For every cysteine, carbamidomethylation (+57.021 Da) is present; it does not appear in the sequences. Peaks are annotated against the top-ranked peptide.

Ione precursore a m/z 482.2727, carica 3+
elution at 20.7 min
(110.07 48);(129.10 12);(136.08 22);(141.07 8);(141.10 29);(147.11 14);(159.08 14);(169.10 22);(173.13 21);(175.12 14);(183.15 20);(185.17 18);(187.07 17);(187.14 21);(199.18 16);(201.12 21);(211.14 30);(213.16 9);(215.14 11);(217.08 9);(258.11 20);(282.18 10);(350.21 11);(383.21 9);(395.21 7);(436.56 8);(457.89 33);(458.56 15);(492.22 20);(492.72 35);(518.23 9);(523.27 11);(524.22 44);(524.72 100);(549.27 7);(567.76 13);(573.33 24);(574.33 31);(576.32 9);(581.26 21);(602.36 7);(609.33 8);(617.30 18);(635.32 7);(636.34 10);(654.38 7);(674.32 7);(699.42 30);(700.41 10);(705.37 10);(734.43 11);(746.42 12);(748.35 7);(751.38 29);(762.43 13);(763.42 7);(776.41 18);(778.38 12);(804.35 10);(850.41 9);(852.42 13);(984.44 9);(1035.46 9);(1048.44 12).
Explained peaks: 175.12 -> y_1; 602.36 -> y_5; 699.42 -> y_6; 350.21 -> y_6++; 654.38 -> y_12++; 609.33 -> b_6; 110.07 -> imm. H
What it could be:
1. HGLITSHPSQVLR, probability 90%
Modified residues: none; Calculated monoisotopic mass: 1443.7946 Da; Precursor error: +1.1 ppm; Matched intensity: 11%; Bond coverage: 5 of 12; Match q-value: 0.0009; Species: Mus musculus
Probably co-isolated: LTDIQYGR [z=2] - 215.14 -> b_2; 395.21 -> y_3; 636.34 -> y_5; 751.38 -> y_6; 852.42 -> y_7

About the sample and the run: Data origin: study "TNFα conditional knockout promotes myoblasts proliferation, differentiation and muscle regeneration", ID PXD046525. Sample species: Mus musculus. The sample: material: primary myoblasts; genotype: floxed control (Tnf flox); time: 2 days differentiation; extract: cytoplasmic protein fraction. The protein sample was treated with trypsin for digestion. Fragmentation was carried out by HCD, with Orbitrap Exploris 480 as the instrument.